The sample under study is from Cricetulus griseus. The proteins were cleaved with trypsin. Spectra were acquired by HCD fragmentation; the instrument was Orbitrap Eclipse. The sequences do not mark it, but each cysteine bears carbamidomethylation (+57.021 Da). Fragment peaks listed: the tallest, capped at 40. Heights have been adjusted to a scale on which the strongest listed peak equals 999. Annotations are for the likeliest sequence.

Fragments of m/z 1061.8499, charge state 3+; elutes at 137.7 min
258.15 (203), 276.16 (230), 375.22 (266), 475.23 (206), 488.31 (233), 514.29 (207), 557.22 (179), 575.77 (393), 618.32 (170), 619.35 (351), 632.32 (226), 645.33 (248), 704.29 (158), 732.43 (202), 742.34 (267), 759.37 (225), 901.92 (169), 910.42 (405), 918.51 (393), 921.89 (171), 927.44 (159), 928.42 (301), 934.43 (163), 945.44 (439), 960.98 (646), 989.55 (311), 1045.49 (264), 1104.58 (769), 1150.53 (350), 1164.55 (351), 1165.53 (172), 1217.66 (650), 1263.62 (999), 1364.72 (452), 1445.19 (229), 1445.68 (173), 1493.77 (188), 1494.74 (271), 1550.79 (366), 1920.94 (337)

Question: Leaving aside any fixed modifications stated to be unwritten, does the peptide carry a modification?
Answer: No, none.

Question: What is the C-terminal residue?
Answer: K, lysine.

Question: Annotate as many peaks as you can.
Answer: [(276.16, "y2 +EK"), (375.22, "y3 +V"), (488.31, "y4 +L"), (619.35, "y5 +M"), (732.43, "y6 +L"), (918.51, "y7 +W"), (989.55, "y8 +A"), (1104.58, "y9 +D"), (1217.66, "y10 +L"), (1364.72, "y11 +F"), (1493.77, "y12 +E"), (1550.79, "y13 +G"), (1920.94, "y17"), (960.98, "y17^2+"), (1150.53, "b11"), (575.77, "b11^2+"), (1263.62, "b12 +L"), (632.32, "b12^2+"), (910.42, "b18^2+"), (258.15, "y2-H2O"), (557.22, "internal PDGTGE")]

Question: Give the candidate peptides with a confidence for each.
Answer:
1. VPVSEGLEHSDLPDGTGEFLDAWLMLVEK, probability 0.99

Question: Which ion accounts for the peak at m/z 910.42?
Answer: The annotation at m/z 910.42 is b18^2+, which stands for the first 18 residues (VPVSEGLEHSDLPDGTGE), charge 2+.